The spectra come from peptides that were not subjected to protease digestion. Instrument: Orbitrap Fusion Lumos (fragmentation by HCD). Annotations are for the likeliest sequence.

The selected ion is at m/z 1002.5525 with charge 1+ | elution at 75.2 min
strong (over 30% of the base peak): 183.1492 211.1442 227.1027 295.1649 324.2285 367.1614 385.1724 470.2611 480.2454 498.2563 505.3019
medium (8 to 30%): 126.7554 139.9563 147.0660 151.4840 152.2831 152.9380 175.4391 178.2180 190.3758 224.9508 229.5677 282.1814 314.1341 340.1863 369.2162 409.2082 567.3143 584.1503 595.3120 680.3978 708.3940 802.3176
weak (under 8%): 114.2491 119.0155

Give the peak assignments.
a2 at 183.1492, b2 at 211.1442, int. PE at 227.1027, int. APL at 282.1814, y2 at 295.1649, int. PES at 314.1341, int. PLI at 324.2285, b3 at 340.1863, int. SAPL at 369.2162, int. PESA at 385.1724, b4-H2O at 409.2082, a5 at 470.2611, b5-H2O at 480.2454, b5 at 498.2563, y4 at 505.3019, a6 at 567.3143, b6 at 595.3120, a7 at 680.3978, b7 at 708.3940

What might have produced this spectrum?
* LPESAPLIY: very high

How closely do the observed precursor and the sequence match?
m/z calculated: 1002.5506. Resulting error: +1.9 ppm.